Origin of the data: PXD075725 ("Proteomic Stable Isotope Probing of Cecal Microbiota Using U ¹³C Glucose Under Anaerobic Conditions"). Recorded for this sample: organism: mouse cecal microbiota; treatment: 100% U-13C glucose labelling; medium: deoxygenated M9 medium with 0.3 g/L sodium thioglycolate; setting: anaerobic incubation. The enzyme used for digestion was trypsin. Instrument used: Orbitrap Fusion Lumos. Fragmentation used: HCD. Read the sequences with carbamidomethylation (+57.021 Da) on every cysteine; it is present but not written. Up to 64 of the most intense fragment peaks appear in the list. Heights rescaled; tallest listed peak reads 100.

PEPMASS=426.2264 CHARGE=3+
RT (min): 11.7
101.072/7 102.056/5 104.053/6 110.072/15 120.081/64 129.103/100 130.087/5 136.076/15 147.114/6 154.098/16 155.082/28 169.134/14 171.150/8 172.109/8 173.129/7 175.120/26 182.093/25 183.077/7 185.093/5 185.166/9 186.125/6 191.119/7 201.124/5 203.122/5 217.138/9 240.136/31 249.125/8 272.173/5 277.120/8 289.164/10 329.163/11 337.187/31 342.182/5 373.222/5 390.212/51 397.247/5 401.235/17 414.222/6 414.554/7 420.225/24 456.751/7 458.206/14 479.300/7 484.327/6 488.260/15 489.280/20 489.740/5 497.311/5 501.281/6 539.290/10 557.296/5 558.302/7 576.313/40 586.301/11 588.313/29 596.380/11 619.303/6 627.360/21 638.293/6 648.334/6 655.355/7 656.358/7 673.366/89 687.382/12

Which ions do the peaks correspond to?
101.072 a1
102.056 imm. E
120.081 imm. F
172.109 a2
173.129 int. VT-CO
175.120 y1
182.093 b2-H2O
183.077 b2-NH3
185.093 int. PS
201.124 int. VT
249.125 int. FE-CO
277.120 int. FE
289.164 y2
329.163 b3-H2O
337.187 y6 2+
342.182 b6-H2O 2+
390.212 y3
401.235 y7 2+
420.225 p-H2O 3+
456.751 y8-H2O 2+
458.206 b4-H2O
489.280 y4
539.290 y9 2+
558.302 y5-H2O
576.313 y5
586.301 b5-H2O
655.355 y6-H2O
673.366 y6

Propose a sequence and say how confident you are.
1) QAFEKPSVTNR | 99%